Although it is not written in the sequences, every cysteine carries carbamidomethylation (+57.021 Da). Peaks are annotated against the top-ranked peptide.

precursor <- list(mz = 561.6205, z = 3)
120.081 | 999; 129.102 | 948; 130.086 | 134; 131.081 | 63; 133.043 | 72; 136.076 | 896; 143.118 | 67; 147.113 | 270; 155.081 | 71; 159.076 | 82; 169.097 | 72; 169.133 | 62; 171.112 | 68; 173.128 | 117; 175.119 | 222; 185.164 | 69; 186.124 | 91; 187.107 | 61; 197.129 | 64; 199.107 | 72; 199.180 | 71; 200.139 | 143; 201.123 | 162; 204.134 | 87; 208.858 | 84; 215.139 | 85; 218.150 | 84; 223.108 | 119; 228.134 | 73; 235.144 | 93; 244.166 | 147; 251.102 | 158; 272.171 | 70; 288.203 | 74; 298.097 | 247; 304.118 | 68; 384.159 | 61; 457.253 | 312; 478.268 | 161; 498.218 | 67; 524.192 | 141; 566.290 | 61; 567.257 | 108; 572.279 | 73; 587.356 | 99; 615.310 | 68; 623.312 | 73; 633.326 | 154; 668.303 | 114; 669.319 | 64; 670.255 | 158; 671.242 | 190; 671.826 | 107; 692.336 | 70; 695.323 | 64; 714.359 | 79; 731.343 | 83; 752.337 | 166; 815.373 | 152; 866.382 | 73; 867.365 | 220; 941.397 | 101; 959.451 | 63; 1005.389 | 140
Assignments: [(147.113, "y1"), (204.134, "y2"), (731.343, "y6"), (959.451, "y8"), (186.124, "b2"), (671.826, "b13++"), (129.102, "y1-H2O"), (130.086, "y1-NH3"), (187.107, "y2-NH3"), (169.097, "b2-NH3"), (478.268, "b6-H2O"), (498.218, "internal PGVED"), (120.081, "imm F")]
Candidates:
- GKGVPGVEDLENFHGK (90%)
Modified residues: none
Elemental formula: C74H115N21O24
Calculated monoisotopic mass: 1681.8424 Da
Precursor mass error: -1.6 ppm
Cleavages seen: 6 of 15
Precursor neutral mass: 1681.840 Da

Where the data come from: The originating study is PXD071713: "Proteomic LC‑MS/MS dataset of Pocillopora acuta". Taxonomy: Pocillopora acuta. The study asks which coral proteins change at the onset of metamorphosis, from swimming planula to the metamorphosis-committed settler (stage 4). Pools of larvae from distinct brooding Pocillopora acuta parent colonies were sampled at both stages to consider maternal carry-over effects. The protease here was trypsin. MS/MS on Q Exactive HF, fragmentation by HCD.